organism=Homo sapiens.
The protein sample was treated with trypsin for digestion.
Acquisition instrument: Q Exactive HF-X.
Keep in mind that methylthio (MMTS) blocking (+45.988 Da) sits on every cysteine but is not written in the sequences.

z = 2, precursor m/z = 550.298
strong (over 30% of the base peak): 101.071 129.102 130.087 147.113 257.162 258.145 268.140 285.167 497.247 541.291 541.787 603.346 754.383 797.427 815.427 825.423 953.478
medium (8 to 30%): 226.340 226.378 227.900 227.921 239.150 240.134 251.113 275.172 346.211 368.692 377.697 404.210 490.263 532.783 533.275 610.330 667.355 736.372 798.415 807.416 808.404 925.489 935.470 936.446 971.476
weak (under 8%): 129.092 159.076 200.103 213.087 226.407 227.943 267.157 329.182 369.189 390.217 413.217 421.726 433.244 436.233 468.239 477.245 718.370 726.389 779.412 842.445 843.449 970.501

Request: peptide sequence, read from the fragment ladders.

The precursor has m/z 550.298 and charge 2+, which gives a neutral mass of 1098.581 Da.

The y-ion series, read from the C-terminus, with a start of 19.018 (water plus a proton):
y1 147.113: +128.095 = K
y2 275.172: +128.059 = Q
y3 346.211: +71.039 = A
y4 433.244: +87.033 = S
y5 490.263: +57.019 = G
y6 603.346: +113.083 = L/I
y7 718.370: +115.024 = D
y8 815.427: +97.057 = P
Remainder from the last y ion to MH+: 284.16 = possibly Q + R (order not shown)

Reading from the N-terminal end, the b series starts at a proton (1.007):
b2 285.167: +284.160 = possibly Q + R (order not shown)
b4 497.247: +212.080 = possibly D + P (order not shown)
b5 610.330: +113.083 = L/I
b6 667.355: +57.025 = G
b7 754.383: +87.028 = S
b8 825.423: +71.040 = A
b9 953.478: +128.055 = Q
Beyond the last b ion, up to the whole peptide (MH+, less water): 128.10 = K

These steps get as far as (284.160 Da)PDLGSAQK, leaving the gaps open. Read L as L or I.

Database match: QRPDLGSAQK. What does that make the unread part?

Gap 284.160 -> QR (284.160)
The peptide's calculated mass is 1098.578 Da.

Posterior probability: 99%
Marked peaks:
147.113 → y1
275.172 → y2
346.211 → y3
433.244 → y4
490.263 → y5
603.346 → y6
718.370 → y7
815.427 → y8
285.167 → b2
497.247 → b4
610.330 → b5
667.355 → b6
754.383 → b7
377.697 → b7++
825.423 → b8
413.217 → b8++
953.478 → b9
477.245 → b9++
129.102 → y1-H2O
130.087 → y1-NH3
257.162 → y2-H2O
258.145 → y2-NH3
329.182 → y3-NH3
267.157 → b2-H2O
268.140 → b2-NH3
736.372 → b7-H2O
368.692 → b7-H2O++
807.416 → b8-H2O
808.404 → b8-NH3
404.210 → b8-H2O++
935.470 → b9-H2O
936.446 → b9-NH3
468.239 → b9-H2O++
101.071 → a1
726.389 → a7
797.427 → a8
925.489 → a9
541.291 → prec-H2O++
541.787 → prec-NH3++
159.076 → int SA
200.103 → int AQ
213.087 → int PD
369.189 → int RPD